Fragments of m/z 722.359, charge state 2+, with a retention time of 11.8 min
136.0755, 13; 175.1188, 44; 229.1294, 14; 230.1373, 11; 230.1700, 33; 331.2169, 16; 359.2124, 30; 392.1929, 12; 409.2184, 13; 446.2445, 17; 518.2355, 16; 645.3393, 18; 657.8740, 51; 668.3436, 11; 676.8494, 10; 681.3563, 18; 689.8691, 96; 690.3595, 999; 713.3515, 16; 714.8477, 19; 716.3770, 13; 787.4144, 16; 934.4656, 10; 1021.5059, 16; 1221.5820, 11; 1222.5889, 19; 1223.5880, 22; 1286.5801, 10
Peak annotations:
175.1188	y1
409.2184	y3
359.2124	b1
446.2445	b2
645.3393	b4
716.3770	b5
787.4144	b6
229.1294	y2-NH3
392.1929	y3-NH3
1021.5059	y10-CH4SO
331.2169	a1
690.3595	precursor-CH4SO 2+
713.3515	precursor-H2O 2+
136.0755	immonium Y
230.1700	intact tag
Ranking: {"[+229.1629]-ESAQAAM[+15.9949]TYAR": "probable"}
PTMs: a TMT 6/10/11-plex tag on the N-terminus and oxidation on M7 | Elemental formula: C57[13C]4H99N16[15N]O21S | Intensity explained: 81% | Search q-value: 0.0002 | Organism: Oceanidesulfovibrio marinus | Neutral mass: 1442.703 Da | Order not shown by the fragments: A3-Q4, M7-T8, Y9-A10

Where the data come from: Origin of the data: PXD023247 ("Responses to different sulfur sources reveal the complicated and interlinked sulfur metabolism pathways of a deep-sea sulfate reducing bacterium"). organism=Oceanidesulfovibrio marinus. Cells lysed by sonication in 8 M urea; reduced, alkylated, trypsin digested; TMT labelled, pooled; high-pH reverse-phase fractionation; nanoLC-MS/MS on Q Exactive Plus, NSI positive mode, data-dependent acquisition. Recorded for this sample: run type: fraction series; strain: CS1; material: cells. The proteins underwent trypsin digestion. Setup: Q Exactive Plus, HCD.